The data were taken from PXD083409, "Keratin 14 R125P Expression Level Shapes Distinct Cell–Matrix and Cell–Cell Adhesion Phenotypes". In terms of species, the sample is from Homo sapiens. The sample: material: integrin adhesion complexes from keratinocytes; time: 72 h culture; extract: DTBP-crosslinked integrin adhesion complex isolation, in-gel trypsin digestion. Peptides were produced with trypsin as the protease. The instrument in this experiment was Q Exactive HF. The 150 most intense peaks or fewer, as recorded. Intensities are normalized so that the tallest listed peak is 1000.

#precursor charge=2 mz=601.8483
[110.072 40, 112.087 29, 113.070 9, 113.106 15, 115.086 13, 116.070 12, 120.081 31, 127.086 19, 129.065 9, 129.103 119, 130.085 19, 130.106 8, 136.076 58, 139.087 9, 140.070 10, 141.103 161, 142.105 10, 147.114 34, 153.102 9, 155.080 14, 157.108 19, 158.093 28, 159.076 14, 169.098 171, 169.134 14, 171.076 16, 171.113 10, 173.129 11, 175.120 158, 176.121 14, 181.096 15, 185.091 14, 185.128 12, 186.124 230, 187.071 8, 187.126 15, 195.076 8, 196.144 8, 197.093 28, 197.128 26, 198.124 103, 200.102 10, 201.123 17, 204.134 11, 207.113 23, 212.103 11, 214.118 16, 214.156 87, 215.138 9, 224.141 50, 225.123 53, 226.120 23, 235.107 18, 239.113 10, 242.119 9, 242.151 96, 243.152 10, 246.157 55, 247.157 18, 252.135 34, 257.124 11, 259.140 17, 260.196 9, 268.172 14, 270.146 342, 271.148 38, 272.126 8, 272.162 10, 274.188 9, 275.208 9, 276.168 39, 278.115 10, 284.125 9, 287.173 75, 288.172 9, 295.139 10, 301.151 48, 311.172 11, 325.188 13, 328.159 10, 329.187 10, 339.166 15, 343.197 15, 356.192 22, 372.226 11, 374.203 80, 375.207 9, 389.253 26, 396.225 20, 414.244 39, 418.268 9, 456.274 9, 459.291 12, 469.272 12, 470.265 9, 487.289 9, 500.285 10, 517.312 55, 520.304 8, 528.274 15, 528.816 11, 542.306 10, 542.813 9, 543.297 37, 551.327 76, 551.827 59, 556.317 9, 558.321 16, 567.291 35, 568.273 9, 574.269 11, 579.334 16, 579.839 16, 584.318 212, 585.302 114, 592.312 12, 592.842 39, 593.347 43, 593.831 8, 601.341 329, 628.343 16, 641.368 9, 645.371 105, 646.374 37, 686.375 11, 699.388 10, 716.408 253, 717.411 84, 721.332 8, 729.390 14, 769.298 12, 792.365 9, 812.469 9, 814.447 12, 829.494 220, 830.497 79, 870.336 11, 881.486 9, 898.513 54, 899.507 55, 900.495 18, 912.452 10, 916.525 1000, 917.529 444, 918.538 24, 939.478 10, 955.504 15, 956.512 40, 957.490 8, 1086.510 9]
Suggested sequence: TK[Carbamidomethyl]SLAQQLTR
Probability: 0.75
Interpreted peaks:
mz,ion
175.120,y1
276.168,y2
389.253,y3
517.312,y4
645.371,y5
716.408,y6
829.494,y7
916.525,y8
551.327,y9^2+
287.173,b2
374.203,b3
487.289,b4
814.447,b7
157.108,y1-18
158.093,y1-17
259.140,y2-17
372.226,y3-17
500.285,y4-17
628.343,y5-17
699.388,y6-17
812.469,y7-17
898.513,y8-18
899.507,y8-17
270.146,b2-17
356.192,b3-18
470.265,b4-17
592.842,prec-18^2+
173.129,int SL-28
185.128,int LA
197.128,int LT-18
200.102,int AQ
201.123,int SL
214.156,int QL-28
215.138,int LT
242.151,int QL
257.124,int QQ
272.162,int SLA
325.188,int QLT-18
343.197,int QLT
112.087,imm R-17
176.121,y1 13C
243.152,int QL 13C
271.148,b2-17 13C
375.207,b3 13C
551.827,y9^2+ 13C
593.347,prec-18^2+ 13C
646.374,y5 13C
717.411,y6 13C
830.497,y7 13C
917.529,y8 13C
918.538,y8 13C2